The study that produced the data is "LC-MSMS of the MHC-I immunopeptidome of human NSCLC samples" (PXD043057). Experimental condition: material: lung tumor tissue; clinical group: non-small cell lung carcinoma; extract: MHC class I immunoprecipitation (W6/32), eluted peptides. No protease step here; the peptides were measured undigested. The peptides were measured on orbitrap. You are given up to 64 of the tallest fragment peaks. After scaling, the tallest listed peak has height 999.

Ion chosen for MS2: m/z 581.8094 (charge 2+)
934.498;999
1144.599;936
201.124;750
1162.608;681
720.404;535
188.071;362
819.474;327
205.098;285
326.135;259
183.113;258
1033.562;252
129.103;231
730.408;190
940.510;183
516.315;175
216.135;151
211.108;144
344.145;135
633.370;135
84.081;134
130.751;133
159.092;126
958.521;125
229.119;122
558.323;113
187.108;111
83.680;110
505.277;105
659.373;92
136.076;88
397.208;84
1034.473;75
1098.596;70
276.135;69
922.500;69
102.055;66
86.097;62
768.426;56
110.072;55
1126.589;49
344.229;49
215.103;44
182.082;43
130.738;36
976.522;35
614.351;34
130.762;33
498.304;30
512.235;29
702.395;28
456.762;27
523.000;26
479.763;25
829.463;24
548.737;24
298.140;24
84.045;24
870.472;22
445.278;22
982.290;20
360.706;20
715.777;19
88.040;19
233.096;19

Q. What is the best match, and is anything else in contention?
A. EVDVSKKTAW
Conf.: 0.99

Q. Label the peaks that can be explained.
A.
mz,ion
84.045,Imm-E-H2O
84.081,Imm-K-NH3
88.040,Imm-D
102.055,a1
159.092,Imm-W
187.108,internal-VS
201.124,a2
205.098,y1
211.108,b2-H2O
215.103,internal-VD
216.135,internal-SK
229.119,b2
276.135,y2
326.135,b3-H2O
344.145,b3
344.229,internal-SKK
360.706,y6^2
445.278,internal-SKKT
479.763,b9^2
505.277,y4
512.235,b5-H2O
633.370,y5
702.395,y6-H2O
720.404,y6
768.426,b7-H2O
819.474,y7
934.498,y8
940.510,b9-H2O
958.521,b9
1033.562,y9
1162.608,p

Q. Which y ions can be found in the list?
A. y1, y2, y4, y5, y6, y7, y8 and y9.

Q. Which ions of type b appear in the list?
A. b2, b3 and b9.

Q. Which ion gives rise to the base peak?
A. The peak at m/z 934.498 is assigned to y8, which represents the last 8 residues (DVSKKTAW), charge 1+.